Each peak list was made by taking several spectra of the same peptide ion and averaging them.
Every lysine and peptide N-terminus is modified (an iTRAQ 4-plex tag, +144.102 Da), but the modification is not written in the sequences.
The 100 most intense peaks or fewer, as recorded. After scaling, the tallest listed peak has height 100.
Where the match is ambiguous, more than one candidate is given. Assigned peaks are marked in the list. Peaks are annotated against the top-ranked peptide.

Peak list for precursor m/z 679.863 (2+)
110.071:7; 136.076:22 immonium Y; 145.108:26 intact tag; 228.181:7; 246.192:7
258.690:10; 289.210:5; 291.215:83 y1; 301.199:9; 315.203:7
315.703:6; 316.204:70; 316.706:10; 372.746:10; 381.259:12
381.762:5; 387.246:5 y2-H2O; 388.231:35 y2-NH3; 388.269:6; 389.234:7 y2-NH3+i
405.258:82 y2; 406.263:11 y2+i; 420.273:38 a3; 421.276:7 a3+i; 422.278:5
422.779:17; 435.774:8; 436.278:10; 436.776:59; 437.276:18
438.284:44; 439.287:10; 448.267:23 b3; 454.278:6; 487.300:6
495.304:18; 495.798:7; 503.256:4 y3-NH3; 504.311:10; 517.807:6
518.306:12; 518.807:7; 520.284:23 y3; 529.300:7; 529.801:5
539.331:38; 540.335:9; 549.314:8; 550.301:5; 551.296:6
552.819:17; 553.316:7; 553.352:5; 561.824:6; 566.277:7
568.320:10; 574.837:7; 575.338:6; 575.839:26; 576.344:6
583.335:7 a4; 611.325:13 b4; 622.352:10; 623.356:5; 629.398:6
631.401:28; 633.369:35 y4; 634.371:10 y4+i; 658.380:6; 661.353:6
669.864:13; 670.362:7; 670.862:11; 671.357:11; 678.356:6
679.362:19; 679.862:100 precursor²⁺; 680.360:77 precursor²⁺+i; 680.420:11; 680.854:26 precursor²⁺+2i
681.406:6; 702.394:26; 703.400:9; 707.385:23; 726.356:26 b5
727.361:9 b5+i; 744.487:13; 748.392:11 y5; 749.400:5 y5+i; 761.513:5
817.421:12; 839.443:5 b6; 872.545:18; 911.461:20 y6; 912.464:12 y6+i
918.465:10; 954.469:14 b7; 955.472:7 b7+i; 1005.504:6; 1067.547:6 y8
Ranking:
- FGVYDIDNK 0.99
Mods: only the fixed ones | Chemical formula: C57[13C]6H95N13[15N]2O18 | Calculated monoisotopic mass: 1357.7122 Da | Bond coverage: 7 of 8 | Stretches of unproven order: G2-V3

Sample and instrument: The sample material stems from Plasmodium falciparum. The fragmentation method was HCD.